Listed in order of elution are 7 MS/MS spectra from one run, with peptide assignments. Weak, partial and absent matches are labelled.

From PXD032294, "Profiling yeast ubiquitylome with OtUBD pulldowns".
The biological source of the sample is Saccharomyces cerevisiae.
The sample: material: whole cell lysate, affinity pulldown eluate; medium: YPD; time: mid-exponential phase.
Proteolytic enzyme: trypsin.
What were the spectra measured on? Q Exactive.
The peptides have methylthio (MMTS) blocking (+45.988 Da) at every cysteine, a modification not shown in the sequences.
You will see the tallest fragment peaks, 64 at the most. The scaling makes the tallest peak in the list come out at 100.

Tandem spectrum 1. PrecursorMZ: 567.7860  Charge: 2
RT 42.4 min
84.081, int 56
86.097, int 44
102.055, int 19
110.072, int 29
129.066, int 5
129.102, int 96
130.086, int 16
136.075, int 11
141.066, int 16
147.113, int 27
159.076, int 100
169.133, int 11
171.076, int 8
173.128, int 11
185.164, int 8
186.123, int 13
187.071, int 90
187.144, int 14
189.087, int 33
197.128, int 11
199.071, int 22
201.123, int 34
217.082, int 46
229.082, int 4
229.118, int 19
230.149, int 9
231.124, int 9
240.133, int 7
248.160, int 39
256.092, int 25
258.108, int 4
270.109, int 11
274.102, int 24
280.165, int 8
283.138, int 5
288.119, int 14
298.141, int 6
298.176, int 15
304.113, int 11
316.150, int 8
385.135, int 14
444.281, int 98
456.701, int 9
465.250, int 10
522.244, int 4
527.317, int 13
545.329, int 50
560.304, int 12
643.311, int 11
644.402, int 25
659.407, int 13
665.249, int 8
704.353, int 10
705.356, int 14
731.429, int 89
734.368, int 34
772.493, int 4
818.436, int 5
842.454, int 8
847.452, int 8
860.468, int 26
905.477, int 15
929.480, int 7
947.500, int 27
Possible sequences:
  DASESVTPVTK with an M+1 precursor - 90%
Elemental formula: C47H80N12O20
Fragment assignments:
147.11  y1
248.16  y2
444.28  y4
545.33  y5
644.40  y6
731.43  y7
860.47  y8
947.50  y9
187.07  b2
274.10  b3
129.10  y1-H2O
130.09  y1-NH3
230.15  y2-H2O
527.32  y5-H2O
842.45  y8-H2O
465.25  y9-H2O(2+)
256.09  b3-H2O
385.14  b4-H2O
159.08  a2
169.13  int PV-CO
173.13  int VT-CO
189.09  int SE-CO
197.13  int PV
199.07  int SE-H2O
201.12  int VT
217.08  int SE
270.11  int ASE-H2O
280.17  int VTP-H2O
288.12  int ASE
298.14  int ESV-H2O
298.18  int VTP
304.11  int SES
316.15  int ESV
84.08  imm K-NH3
102.06  imm E

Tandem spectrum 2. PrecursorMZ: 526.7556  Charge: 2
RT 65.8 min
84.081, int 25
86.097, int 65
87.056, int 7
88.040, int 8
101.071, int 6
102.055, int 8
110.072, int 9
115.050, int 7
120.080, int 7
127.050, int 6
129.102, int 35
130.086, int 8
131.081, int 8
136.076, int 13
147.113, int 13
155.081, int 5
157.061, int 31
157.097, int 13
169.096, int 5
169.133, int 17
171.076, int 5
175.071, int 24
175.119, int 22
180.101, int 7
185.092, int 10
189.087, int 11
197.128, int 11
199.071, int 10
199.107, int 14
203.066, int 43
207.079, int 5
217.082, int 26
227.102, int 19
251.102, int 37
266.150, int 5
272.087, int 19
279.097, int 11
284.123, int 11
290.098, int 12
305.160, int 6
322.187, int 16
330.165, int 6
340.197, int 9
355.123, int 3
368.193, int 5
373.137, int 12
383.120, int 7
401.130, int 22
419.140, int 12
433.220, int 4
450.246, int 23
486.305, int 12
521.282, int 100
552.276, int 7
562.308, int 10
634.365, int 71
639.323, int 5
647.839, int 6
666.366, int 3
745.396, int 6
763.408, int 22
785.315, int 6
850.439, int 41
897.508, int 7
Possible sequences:
  SDSEIAQFR - 99%
Elemental formula: C44H69N13O17 | Protein: ATP-dependent RNA helicase DBP2 (DBP2, P24783) | Protein's organism: Saccharomyces cerevisiae
Fragment assignments:
175.12  y1
322.19  y2
450.25  y3
521.28  y4
634.37  y5
763.41  y6
850.44  y7
203.07  b2
290.10  b3
419.14  b4
305.16  y2-NH3
433.22  y3-NH3
745.40  y6-H2O
272.09  b3-H2O
401.13  b4-H2O
175.07  a2
189.09  int SE-CO
199.07  int SE-H2O
217.08  int SE
330.17  int SEI
86.10  imm L/I
88.04  imm D
101.07  imm Q
102.06  imm E
120.08  imm F

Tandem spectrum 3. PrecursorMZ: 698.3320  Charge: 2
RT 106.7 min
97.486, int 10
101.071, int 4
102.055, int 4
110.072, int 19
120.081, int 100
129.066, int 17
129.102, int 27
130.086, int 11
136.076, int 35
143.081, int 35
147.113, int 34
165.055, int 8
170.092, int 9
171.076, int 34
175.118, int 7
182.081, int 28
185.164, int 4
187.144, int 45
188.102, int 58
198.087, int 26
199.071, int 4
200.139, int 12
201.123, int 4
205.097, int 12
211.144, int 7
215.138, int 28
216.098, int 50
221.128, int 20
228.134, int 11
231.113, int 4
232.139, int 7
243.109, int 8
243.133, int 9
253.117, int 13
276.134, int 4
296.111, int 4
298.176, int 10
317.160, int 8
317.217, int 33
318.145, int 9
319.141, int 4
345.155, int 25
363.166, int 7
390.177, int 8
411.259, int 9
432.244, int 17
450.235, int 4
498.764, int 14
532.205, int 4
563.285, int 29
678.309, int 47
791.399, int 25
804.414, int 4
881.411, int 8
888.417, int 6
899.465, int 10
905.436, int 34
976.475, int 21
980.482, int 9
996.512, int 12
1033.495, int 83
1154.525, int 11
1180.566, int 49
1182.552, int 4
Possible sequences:
  NTFGANIDMDGIK - 99%
Elemental formula: C59H94N16O21S | Protein: Uncharacterized protein RSN1 (RSN1, Q03516) | Protein's organism: Saccharomyces cerevisiae
Fragment assignments:
147.11  y1
317.22  y3
432.24  y4
563.29  y5
678.31  y6
791.40  y7
905.44  y8
976.48  y9
1033.50  y10
1180.57  y11
216.10  b2
363.17  b3
129.10  y1-H2O
130.09  y1-NH3
888.42  y8-NH3
198.09  b2-H2O
199.07  b2-NH3
345.16  b3-H2O
188.10  a2
101.07  int GA-CO
129.07  int GA
200.14  int NI-CO
205.10  int FG
228.13  int NI
243.11  int GAN
276.13  int FGA
390.18  int FGAN
120.08  imm F

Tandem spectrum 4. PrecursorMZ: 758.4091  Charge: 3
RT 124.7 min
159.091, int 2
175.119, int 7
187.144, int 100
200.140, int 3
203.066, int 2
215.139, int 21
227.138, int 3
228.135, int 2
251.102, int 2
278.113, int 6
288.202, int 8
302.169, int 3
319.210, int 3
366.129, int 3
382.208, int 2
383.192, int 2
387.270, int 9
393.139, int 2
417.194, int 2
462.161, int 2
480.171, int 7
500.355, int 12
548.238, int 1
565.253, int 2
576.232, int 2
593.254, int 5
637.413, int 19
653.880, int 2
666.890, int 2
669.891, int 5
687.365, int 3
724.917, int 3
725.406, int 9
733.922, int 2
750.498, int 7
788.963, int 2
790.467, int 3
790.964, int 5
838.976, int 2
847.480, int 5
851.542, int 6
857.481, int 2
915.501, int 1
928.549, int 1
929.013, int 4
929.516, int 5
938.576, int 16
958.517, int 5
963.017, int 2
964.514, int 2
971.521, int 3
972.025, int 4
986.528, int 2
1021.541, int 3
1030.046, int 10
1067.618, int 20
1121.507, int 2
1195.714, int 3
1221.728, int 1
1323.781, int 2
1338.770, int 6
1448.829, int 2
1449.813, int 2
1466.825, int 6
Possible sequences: none found

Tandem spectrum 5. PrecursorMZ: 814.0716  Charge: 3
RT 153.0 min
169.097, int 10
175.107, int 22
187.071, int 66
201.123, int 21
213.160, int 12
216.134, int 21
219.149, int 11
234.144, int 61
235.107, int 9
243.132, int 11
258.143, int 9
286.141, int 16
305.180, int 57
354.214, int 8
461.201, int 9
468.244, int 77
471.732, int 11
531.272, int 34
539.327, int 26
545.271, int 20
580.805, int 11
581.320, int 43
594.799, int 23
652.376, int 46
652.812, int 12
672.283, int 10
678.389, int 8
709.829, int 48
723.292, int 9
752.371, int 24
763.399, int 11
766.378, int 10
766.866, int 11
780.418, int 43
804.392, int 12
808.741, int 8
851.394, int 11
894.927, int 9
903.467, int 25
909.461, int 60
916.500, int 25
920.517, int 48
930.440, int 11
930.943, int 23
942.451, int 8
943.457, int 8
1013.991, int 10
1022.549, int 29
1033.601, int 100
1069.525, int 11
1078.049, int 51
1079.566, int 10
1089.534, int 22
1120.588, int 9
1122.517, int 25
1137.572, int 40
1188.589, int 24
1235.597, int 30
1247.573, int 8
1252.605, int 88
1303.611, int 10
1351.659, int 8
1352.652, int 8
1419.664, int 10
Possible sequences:
  DAVKDREQFVDDLEQALYASK - 99%
Elemental formula: C106H166N28O38 | Protein: 6-phosphogluconate dehydrogenase, decarboxylating 1 (GND1, P38720) | Protein's organism: Saccharomyces cerevisiae
Fragment assignments:
234.14  y2
305.18  y3
468.24  y4
581.32  y5
652.38  y6
780.42  y7
909.46  y8
1022.55  y9
1137.57  y10
1252.61  y11
1351.66  y12
1013.99  y17(2+)
1078.05  y18(2+)
187.07  b2
286.14  b3
942.45  b8
471.73  b8(2+)
1089.53  b9
545.27  b9(2+)
1188.59  b10
594.80  b10(2+)
1303.61  b11
709.83  b12(2+)
766.38  b13(2+)
894.93  b15(2+)
930.44  b16(2+)
216.13  y2-H2O
763.40  y7-NH3
1235.60  y11-NH3
1069.53  y18-NH3(2+)
258.14  a3
235.11  int YA
243.13  int LE
930.94  b16(2+) 13C
943.46  b8 13C
1352.65  y12 13C

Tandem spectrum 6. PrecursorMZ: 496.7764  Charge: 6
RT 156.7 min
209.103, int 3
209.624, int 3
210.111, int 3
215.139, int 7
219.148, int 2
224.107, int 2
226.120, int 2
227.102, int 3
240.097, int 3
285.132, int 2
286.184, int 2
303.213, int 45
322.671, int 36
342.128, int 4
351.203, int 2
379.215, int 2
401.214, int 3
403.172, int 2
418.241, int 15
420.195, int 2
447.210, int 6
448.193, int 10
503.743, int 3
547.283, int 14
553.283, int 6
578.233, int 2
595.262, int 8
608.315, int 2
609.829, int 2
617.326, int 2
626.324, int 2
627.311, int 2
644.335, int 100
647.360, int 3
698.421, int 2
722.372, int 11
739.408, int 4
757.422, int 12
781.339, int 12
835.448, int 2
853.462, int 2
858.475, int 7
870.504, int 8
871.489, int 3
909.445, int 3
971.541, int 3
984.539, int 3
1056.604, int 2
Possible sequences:
  QQAHFWKPVLNLDKLWTLIPEDKR - 90%
Elemental formula: C140H215N37O35 | Protein: Large ribosomal subunit protein uL15 (RPL28, P02406) | Protein's organism: Saccharomyces cerevisiae
Fragment assignments:
303.21  y2
418.24  y3
209.62  y3(2+)
547.28  y4
644.34  y5
322.67  y5(2+)
757.42  y6
379.22  y6(2+)
870.50  y7
853.46  b14(2+)
286.18  y2-NH3
401.21  y3-NH3
626.32  y5-H2O
627.31  y5-NH3
739.41  y6-H2O
240.10  b2-NH3
447.21  b4-H2O
448.19  b4-NH3
224.11  b4-H2O(2+)
595.26  b5-NH3
781.34  b6-NH3
503.74  b8-NH3(2+)
553.28  b9-NH3(2+)
609.83  b10-NH3(2+)
209.10  int AH
215.14  int TL
227.10  int PE
285.13  int HF
342.13  int PED

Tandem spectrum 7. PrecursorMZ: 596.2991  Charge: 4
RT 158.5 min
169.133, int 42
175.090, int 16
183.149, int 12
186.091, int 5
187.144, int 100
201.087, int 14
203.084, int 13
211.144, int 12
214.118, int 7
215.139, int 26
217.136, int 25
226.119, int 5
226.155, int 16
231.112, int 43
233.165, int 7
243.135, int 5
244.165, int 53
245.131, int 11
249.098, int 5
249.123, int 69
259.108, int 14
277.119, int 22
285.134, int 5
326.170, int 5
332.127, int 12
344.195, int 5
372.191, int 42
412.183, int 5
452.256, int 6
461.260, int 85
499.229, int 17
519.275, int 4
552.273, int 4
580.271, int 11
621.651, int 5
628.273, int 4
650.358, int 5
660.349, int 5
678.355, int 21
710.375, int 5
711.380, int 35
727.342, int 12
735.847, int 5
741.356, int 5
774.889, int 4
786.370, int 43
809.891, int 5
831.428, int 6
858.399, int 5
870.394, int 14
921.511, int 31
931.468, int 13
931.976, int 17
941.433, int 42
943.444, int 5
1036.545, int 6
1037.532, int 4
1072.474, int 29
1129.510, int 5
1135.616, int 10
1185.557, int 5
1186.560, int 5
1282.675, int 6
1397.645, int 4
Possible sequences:
  EFLMAEIEHFVDPLDKSHPK - 99%
Elemental formula: C109H164N26O32S | Protein: Glycine--tRNA ligase 1, mitochondrial (GRS1, P38088) | Protein's organism: Saccharomyces cerevisiae
Fragment assignments:
244.17  y2
711.38  y6
921.51  y8
461.26  y8(2+)
1036.55  y9
1135.62  y10
1282.68  y11
710.38  y12(2+)
774.89  y13(2+)
831.43  y14(2+)
931.47  y16(2+)
277.12  b2
226.16  y2-H2O
226.12  y4-NH3(2+)
452.26  y8-H2O(2+)
259.11  b2-H2O
372.19  b3-H2O
249.12  a2
326.17  int DPL
332.13  int MAE
499.23  int HFVD
678.36  int PLDKSH
931.98  y16(2+) 13C